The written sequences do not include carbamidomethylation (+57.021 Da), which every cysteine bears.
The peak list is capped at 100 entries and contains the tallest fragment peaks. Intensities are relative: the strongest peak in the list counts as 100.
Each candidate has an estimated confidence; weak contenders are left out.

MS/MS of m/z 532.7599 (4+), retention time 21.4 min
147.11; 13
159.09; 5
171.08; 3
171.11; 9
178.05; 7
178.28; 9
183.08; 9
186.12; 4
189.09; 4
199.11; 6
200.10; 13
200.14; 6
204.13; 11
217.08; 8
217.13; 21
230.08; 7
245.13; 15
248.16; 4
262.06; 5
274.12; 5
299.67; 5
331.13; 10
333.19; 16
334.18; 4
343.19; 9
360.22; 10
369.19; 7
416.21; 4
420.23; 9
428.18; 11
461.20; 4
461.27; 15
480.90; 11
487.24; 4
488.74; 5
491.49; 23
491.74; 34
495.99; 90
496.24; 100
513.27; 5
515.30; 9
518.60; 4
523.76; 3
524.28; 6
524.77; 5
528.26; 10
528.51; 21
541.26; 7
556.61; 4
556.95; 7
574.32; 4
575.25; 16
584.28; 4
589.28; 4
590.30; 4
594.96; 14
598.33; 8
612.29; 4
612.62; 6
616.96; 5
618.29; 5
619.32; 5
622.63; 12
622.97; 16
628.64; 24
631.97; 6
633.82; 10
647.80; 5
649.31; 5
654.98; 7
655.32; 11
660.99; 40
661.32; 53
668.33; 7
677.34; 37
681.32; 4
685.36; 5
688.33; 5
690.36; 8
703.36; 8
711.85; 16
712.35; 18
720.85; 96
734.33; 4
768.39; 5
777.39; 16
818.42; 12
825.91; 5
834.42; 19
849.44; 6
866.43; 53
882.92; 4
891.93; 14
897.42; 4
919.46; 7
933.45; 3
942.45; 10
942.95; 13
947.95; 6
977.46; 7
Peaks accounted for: 147.11 (y(1) +K) | 204.13 (y(2) +G) | 360.22 (y(4) +GV) | 461.27 (y(5) +T) | 598.33 (y(6) +H) | 299.67 (y(6)²⁺) | 685.36 (y(7) +S) | 343.19 (y(7)²⁺) | 590.30 (y(11)²⁺) | 633.82 (y(12)²⁺ +S) | 677.34 (y(13)²⁺ +S) | 720.85 (y(14)²⁺ +S) | 480.90 (y(14)³⁺) | 777.39 (y(15)²⁺ +I) | 518.60 (y(15)³⁺) | 834.42 (y(16)²⁺ +N) | 556.61 (y(16)³⁺) | 891.93 (y(17)²⁺ +D) | 594.96 (y(17)³⁺) | 942.45 (y(18)²⁺ +T) | 628.64 (y(18)³⁺) | 660.99 (y(19)³⁺ +P) | 495.99 (y(19)⁴⁺) | 245.13 (b(2) +FP) | 461.20 (b(4) +TD) | 575.25 (b(5) +N) | 688.33 (b(6) +I) | 186.12 (y(2)-H2O) | 334.18 (y(7)-H2O²⁺) | 711.85 (y(14)-H2O²⁺) | 712.35 (y(14)-NH3²⁺) | 768.39 (y(15)-H2O²⁺) | 825.91 (y(16)-NH3²⁺) | 882.92 (y(17)-H2O²⁺) | 933.45 (y(18)-H2O²⁺) | 217.13 (a(2)) | 528.26 (prec-H2O⁴⁺) | 528.51 (prec-NH3⁴⁺) | 171.11 (internal-PT-CO) | 189.09 (internal-TD-CO) | 199.11 (internal-PT) | 217.08 (internal-TD) | 230.08 (internal-DN) | 331.13 (internal-TDN) | 428.18 (internal-PTDN) | 541.26 (internal-PTDNI) | 496.24 (y(19)⁴⁺ M+1) | 556.95 (y(16)³⁺ M+1) | 661.32 (y(19)³⁺ M+1) | 942.95 (y(18)²⁺ M+1)
Interpretation: FPTDNISSSNRSHSHTGVGK - confident
Modified residues: none; Chemical formula: C88H138N30O32; Monoisotopic mass: 2127.0093 Da; Error: +0.5 ppm; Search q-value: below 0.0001; From protein: Ubiquitin carboxyl-terminal hydrolase 53 (USP53, Q70EK8); Position in protein: 408-427; Neutral mass: 2127.010 Da; Stretches of unproven order: N10-H13, G17-V18

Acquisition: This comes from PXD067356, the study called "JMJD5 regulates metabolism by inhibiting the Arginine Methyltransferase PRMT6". The study's record names Homo sapiens and Mus musculus. Experimental condition: genotype: JMJD5 catalytically dead mutant. The digestion used trypsin. Spectra from Orbitrap Fusion Lumos, fragmentation method HCD.